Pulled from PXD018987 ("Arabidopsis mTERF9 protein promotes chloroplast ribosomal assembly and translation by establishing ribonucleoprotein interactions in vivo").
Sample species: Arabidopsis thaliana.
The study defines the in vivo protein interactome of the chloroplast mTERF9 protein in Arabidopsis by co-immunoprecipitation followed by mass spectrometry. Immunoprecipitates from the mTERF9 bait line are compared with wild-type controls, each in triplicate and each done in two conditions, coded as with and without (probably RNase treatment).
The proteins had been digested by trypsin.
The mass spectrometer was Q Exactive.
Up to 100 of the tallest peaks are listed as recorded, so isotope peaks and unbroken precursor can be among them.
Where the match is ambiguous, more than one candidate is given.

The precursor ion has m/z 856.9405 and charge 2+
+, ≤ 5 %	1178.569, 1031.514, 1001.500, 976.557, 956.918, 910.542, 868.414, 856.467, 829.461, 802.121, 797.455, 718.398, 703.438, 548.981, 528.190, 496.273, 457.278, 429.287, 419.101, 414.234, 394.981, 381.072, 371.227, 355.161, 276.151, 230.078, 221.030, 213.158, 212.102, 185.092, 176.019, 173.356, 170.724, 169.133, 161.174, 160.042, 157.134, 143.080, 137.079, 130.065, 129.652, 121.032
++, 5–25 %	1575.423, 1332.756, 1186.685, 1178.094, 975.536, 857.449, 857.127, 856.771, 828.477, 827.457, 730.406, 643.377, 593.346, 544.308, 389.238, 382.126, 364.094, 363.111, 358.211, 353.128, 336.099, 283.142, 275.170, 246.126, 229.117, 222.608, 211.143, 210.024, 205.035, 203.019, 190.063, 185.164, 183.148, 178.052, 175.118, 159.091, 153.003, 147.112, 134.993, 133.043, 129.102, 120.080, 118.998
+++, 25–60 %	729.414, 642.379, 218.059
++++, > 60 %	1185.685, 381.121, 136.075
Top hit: NCYFPLFVSPGVLEK
Chance of being right: 99%
Not ruled out: -
Bonds covered: 10 of 14; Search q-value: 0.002; Order not shown by the fragments: N1-C2, P5-L6, P10-V12
Identified fragments: 147.112 y1 | 276.151 y2 | 389.238 y3 | 642.379 y6 | 729.414 y7 | 828.477 y8 | 975.536 y9 | 1185.685 y11 | 593.346 y11^2 | 1332.756 y12 | 218.059 b2 | 381.121 b3 | 528.190 b4 | 129.102 y1-H2O | 371.227 y3-H2O | 363.111 b3-H2O | 364.094 b3-NH3 | 190.063 a2 | 353.128 a3 | 183.148 int. PL-CO | 185.092 int. SP | 185.164 int. VL-CO | 211.143 int. PL | 213.158 int. VL | 358.211 int. FPL | 457.278 int. PLFV | 496.273 int. PGVLE | 544.308 int. PLFVS | 120.080 immonium F | 136.075 immonium Y | 137.079 immonium Y+i | 382.126 b3+i | 643.377 y6+i | 1186.685 y11+i